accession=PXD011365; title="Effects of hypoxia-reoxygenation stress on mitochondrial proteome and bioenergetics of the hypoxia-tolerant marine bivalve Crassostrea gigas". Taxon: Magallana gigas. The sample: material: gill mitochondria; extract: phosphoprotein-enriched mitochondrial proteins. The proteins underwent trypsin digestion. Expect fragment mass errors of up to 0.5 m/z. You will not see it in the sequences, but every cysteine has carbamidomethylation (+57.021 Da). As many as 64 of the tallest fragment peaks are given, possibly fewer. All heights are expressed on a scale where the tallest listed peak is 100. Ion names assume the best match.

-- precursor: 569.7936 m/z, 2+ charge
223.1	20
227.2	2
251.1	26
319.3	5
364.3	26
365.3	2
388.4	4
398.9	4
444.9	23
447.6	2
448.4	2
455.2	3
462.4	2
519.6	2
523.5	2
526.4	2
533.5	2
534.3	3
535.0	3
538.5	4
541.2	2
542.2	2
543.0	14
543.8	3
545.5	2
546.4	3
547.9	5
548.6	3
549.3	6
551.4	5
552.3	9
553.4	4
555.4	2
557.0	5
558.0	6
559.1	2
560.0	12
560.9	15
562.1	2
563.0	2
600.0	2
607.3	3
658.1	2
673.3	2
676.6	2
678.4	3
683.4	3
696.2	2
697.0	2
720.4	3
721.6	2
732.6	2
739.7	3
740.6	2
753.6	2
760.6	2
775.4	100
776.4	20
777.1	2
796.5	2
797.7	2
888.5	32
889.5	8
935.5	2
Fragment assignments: 448.4 y4; 678.4 y6; 775.4 y7; 888.5 y8; 444.9 y8(2+); 251.1 b2; 364.3 b3; 935.5 b8; 223.1 a2; 560.9 parent-18(2+); 365.3 b3 13C; 776.4 y7 13C; 889.5 y8 13C
Putative IDs:
#1 SYLPTELMGK (confidence 0.99)
PTMs: none; Precursor mass error: -1.2 ppm; Intensity explained: 63%; Bond coverage: 5 of 9; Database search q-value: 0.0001; Residues the ladder does not order: S1-Y2, T5-E6, L7-M8, G9-K10